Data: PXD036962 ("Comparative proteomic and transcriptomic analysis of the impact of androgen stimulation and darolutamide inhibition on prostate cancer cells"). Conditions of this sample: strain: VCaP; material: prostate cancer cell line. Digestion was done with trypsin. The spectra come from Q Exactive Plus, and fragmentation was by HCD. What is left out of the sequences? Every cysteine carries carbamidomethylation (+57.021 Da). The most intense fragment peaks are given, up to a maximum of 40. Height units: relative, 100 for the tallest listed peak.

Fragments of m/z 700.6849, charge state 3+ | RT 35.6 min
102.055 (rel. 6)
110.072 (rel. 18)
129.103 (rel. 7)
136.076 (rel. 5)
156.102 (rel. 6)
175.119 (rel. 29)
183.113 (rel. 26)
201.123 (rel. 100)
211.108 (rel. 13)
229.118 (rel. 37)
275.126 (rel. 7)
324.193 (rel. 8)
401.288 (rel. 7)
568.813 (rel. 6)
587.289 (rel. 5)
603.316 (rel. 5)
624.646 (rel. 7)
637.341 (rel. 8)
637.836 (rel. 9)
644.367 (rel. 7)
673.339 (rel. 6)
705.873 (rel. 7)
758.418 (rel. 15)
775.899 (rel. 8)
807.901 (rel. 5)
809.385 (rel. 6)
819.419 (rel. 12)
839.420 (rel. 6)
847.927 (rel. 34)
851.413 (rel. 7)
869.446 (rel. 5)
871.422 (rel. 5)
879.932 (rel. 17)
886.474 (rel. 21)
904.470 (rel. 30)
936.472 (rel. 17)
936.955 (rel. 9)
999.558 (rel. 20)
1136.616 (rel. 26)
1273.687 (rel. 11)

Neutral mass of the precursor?
2099.033 Da; that is (m/z − 1.00728) times 3.

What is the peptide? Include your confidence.
EVLGSGM(ox)HHHLQNNELLR
Confidence: near certain
Other contenders: none

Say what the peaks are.
102.055 a1 | 110.072 imm. H | 175.119 y1 | 201.123 a2 | 211.108 b2-H2O | 229.118 b2 | 275.126 internal-HH | 324.193 b3-H2O | 401.288 y3 | 568.813 y9++ | 624.646 y16+++ | 637.341 y10++ | 644.367 y5 | 705.873 y11++ | 758.418 y6 | 775.899 y13-CH4SO++ | 807.901 y13++ | 819.419 y14-CH4SO++ | 847.927 y15-CH4SO++ | 851.413 y14++ | 869.446 y7-NH3 | 871.422 y15-NH3++ | 879.932 y15++ | 886.474 y7 | 904.470 y16-CH4SO++ | 936.472 y16++ | 999.558 y8 | 1136.616 y9 | 1273.687 y10